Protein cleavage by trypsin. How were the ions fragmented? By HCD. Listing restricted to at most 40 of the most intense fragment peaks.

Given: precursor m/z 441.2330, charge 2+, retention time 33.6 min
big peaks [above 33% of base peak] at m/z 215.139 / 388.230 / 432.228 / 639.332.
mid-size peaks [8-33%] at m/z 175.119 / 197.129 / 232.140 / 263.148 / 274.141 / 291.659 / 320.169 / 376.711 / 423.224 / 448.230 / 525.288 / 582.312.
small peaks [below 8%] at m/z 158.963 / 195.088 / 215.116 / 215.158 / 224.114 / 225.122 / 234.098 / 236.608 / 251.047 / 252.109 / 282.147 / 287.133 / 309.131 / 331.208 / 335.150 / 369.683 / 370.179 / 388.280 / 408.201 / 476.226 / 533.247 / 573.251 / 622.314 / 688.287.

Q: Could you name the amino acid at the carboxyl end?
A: Arginine, i.e. R.

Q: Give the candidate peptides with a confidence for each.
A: EIGGHGVGR
Match confidence: firm

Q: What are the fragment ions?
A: y1 at 175.12, internal GH at 195.09, y2-NH3 at 215.12, a2 at 215.14, b2-H2O at 225.12, y2 at 232.14, internal GGH at 252.11, y5++ at 263.15, b3-H2O at 282.15, y6++ at 291.66, internal GGHG at 309.13, y7++ at 320.17, y3 at 331.21, y8++ at 376.71, y4 at 388.23, p-H2O++ at 432.23, b5-H2O at 476.23, y5 at 525.29, b6-H2O at 533.25, y6 at 582.31, y7 at 639.33

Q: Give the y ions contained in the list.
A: y1, y2, y3, y4, y5, y6, y7 and y8.

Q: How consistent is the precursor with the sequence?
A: m/z (calc) = 441.2330; error = -0.1 ppm.

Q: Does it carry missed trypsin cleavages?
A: No missed cleavages.